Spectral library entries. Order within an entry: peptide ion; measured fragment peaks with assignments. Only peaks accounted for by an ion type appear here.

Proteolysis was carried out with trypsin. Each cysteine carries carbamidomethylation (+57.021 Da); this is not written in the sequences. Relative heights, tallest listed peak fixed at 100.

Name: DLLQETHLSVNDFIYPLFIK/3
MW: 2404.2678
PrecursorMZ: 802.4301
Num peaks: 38
101.071 7 immonium Q
120.081 73 immonium F
129.102 15 y1-H2O
130.086 7 y1-NH3
136.076 20 immonium Y
147.113 13 y1
183.149 14 internal PL-CO
201.123 100 a2
211.144 23 internal PL
229.118 65 b2
230.077 19 internal ND
233.165 12 internal FI-CO
235.107 9 internal DF-CO
242.150 13 internal LQ
260.196 11 y2
261.159 7 internal FI
263.102 9 internal DF
342.201 14 b3
358.212 37 internal PLF
374.207 9 internal IYP
377.145 9 internal NDF
407.264 22 y3
471.295 13 internal PLFI
521.276 11 internal FIYP
617.401 80 y5
683.334 9 b12²⁺
780.464 84 y6
837.407 8 b7
893.548 36 y7
950.495 16 b8
1019.515 13 b9-H2O
1037.526 21 b9
1040.616 14 y8
1118.584 12 b10-H2O
1155.642 7 y9
1269.690 9 y10
1365.664 23 b12
1455.786 8 y12
Assignment confidence: 99%